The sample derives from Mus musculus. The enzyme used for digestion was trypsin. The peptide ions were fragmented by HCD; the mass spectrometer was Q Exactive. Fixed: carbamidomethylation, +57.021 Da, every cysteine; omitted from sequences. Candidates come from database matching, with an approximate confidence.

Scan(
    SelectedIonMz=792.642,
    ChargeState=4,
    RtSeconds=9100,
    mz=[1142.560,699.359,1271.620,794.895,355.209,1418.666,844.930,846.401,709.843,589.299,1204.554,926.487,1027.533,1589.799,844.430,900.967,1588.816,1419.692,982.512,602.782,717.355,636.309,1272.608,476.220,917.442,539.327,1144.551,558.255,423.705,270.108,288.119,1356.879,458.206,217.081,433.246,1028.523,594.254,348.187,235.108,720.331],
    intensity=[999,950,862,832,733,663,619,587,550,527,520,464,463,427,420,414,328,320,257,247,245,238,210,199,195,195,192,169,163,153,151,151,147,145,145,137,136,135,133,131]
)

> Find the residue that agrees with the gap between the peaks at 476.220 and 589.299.
The distance between the peaks is 113.079, which fits the residue mass of leucine or isoleucine (L/I), 113.084.

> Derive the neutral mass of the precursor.
Result 3166.539 Da; calc: (m/z − 1.00728) × 4.

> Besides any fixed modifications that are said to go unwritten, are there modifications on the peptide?
Yes. The peptide carries the following: oxidation on M4.

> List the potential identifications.
SAVM(ox)ALQEASEAYLVGLFEDTNLCAIHAK, probability 0.99

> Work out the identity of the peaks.
internal SE (217.081), internal AY (235.108), internal EAS-18 (270.108), internal EAS (288.119), y3 (355.209), internal YLVG (433.246), b5-18 (458.206), b5 (476.220), y5 (539.327), b6 (589.299), y11^2 (636.309), y6 (699.359), y12^2 (709.843), b7 (717.355), y14^2 (794.895), y15^2 (844.430), y15^2 M+1 (844.930), b8 (846.401), y16^2 (900.967), b9 (917.442), y8 (926.487), y17^2 (982.512), y9 (1027.533), y10 (1142.560), b12 (1204.554), y11 (1271.620), y12 (1418.666)

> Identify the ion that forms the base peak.
The ion y10 gives the peak at m/z 1142.560; it corresponds to the last 10 residues (DTNLCAIHAK), charge 1+.